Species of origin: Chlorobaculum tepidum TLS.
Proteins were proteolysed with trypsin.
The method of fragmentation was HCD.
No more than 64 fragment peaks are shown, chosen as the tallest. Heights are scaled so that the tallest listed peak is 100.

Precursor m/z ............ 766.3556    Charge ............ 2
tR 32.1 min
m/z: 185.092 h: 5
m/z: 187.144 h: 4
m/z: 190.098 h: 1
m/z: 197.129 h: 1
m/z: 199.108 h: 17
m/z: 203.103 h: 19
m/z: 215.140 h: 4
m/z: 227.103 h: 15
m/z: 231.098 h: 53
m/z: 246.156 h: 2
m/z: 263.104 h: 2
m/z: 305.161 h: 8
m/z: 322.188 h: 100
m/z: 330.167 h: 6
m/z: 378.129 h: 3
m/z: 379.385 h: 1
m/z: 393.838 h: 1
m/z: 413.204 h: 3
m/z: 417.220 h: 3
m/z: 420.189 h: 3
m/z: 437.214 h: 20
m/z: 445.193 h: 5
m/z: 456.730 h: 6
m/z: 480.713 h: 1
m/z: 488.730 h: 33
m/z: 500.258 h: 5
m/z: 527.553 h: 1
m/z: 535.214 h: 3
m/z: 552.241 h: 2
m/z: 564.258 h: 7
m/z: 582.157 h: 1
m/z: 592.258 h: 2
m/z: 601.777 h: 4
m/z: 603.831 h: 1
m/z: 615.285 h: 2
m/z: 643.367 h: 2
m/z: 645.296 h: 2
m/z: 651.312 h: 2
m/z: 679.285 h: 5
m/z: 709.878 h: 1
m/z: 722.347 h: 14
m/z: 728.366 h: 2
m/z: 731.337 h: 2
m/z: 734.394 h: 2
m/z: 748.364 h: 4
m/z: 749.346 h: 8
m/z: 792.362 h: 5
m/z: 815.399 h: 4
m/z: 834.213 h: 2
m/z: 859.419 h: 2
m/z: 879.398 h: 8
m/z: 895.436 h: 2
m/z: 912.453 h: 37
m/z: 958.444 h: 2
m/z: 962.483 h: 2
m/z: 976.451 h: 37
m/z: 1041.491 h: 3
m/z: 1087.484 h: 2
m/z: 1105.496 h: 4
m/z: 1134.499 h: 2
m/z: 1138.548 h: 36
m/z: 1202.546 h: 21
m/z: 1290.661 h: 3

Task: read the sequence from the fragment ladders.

The precursor's neutral mass is 1530.697 Da, given m/z 766.3556 and charge 2+.

y-ion series, C-terminus onward, starting at 19.018 (water plus a proton):
y(n) 417.220: +398.202 = an open gap
y(n) 564.258: +147.038 = M(+15.99)
y(n) 679.285: +115.027 = D
y(n) 792.362: +113.077 = L/I
y(n) 879.398: +87.036 = S
y(n) 976.451: +97.053 = P
y(n) 1105.496: +129.045 = E
y(n) 1202.546: +97.050 = P
Step from the last y ion to MH+: 329.16 = an open gap

b series, N-terminal residue first, counted from a proton (1.007):
b2 231.098: +230.091 = a mass that would fit E + T, or M + V
b3 330.167: +99.069 = V

So far the sequence reads [230.091]VPEPSLDM(+15.99)[398.202], with masses in place of the unread parts. L = Leu or Ile.

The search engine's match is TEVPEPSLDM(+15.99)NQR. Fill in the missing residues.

230.091: TE, 230.090 by calculation
398.202: NQR, 398.203 by calculation
Its calculated mass is 1530.698 Da, and the precursor gives 1530.697.

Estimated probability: 0.99
Ion assignments:
| m/z | ion |
|---|---|
| 185.092 | int(PS) |
| 197.129 | int(VP) |
| 199.108 | int(PE-CO) |
| 203.103 | a2 |
| 227.103 | int(PE) |
| 231.098 | b2 |
| 330.167 | b3 |
| 413.204 | int(PSLD) |
| 417.220 | y3 |
| 456.730 | y8-CH4SO²⁺ |
| 488.730 | y8²⁺ |
| 500.258 | y4-CH4SO |
| 564.258 | y4 |
| 601.777 | y10²⁺ |
| 615.285 | y5-CH4SO |
| 651.312 | y11²⁺ |
| 679.285 | y5 |
| 728.366 | y6-CH4SO |
| 792.362 | y6 |
| 815.399 | y7-CH4SO |
| 879.398 | y7 |
| 912.453 | y8-CH4SO |
| 958.444 | y8-H2O |
| 976.451 | y8 |
| 1041.491 | y9-CH4SO |
| 1087.484 | y9-H2O |
| 1105.496 | y9 |
| 1138.548 | y10-CH4SO |
| 1202.546 | y10 |